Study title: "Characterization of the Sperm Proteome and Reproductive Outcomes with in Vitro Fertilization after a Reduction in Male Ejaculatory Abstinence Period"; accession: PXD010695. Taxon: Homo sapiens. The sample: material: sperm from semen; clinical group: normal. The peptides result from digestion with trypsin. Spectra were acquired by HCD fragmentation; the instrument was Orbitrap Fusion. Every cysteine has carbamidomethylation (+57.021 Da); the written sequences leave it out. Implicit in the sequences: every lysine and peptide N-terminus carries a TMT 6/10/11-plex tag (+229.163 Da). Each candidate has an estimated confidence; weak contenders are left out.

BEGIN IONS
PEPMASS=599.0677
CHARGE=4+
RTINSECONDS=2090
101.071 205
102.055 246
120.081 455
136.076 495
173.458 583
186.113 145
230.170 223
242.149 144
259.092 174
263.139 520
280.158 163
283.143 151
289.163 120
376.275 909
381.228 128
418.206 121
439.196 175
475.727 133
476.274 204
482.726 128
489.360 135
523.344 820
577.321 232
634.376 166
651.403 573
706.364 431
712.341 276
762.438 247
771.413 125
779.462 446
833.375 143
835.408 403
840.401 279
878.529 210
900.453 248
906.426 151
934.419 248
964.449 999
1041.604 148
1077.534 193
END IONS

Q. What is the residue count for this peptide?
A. Peptide length = 15 residues.

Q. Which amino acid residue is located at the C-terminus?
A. Residue: lysine (K).

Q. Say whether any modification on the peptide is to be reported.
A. Yes, it has oxidation on M1.

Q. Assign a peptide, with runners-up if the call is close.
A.
  M(ox)VTEEEIQFYVQQFK - 99%

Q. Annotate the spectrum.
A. 101.071 [imm Q], 102.055 [imm E], 120.081 [imm F], 136.076 [imm Y], 230.170 [tag ion], 242.149 [internal IQ], 259.092 [internal EE], 263.139 [internal YV], 376.275 [y1], 439.196 [internal QFY], 476.274 [b2], 523.344 [y2], 577.321 [b3], 634.376 [y3-NH3], 651.403 [y3], 706.364 [b4], 762.438 [y4-NH3], 771.413 [y10-NH3(2+)], 779.462 [y4], 835.408 [b5], 878.529 [y5], 900.453 [y12-NH3(2+)], 964.449 [b6], 1077.534 [b7]